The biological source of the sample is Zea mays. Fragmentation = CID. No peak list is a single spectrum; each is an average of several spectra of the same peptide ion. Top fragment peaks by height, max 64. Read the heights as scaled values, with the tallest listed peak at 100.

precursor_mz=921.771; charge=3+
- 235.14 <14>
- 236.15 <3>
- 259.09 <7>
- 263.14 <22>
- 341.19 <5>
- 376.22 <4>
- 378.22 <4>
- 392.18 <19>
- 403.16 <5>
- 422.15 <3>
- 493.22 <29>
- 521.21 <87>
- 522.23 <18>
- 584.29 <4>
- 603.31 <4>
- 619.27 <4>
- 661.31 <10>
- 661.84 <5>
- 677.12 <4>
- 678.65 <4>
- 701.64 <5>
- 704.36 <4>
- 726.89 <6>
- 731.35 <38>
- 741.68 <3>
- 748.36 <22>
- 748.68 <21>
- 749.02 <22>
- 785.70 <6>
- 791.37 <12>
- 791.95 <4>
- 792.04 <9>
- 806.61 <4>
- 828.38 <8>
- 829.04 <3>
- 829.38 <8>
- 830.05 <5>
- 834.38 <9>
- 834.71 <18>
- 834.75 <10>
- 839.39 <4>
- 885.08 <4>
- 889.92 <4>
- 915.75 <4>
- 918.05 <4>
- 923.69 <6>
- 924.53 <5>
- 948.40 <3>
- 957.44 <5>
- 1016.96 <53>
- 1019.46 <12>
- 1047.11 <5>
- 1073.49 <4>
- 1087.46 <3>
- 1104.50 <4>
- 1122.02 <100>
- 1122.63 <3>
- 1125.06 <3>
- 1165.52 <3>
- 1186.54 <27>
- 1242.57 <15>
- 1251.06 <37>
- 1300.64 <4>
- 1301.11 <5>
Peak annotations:
376.22,y_4
834.38,y_8
1165.52,y_11
661.31,y_12^2+
839.39,y_15^2+
1016.96,y_18^2+
1073.49,y_19^2+
1122.02,y_20^2+
1186.54,y_21^2+
1251.06,y_22^2+
263.14,b_2
392.18,b_3
521.21,b_4
731.35,b_6
957.44,b_8
1242.57,y_22-NH3^2+
791.37,b_13-NH3^2+
235.14,a_2
493.22,a_4
915.75,parent-H2O^3+
259.09,int(EE)
Suggested sequence: YVEEPLPEEEQVRPFSEDVDASAK
Confidence in the match: 0.99
Modifications: none
Calculated monoisotopic mass: 2762.2923 Da
Explained intensity: 64%
Bonds covered: 11 of 23
Order not fixed by the main ion series: Y1-V2, P7-E8, E10-V12, P14-S16, E17-D20, A21-K24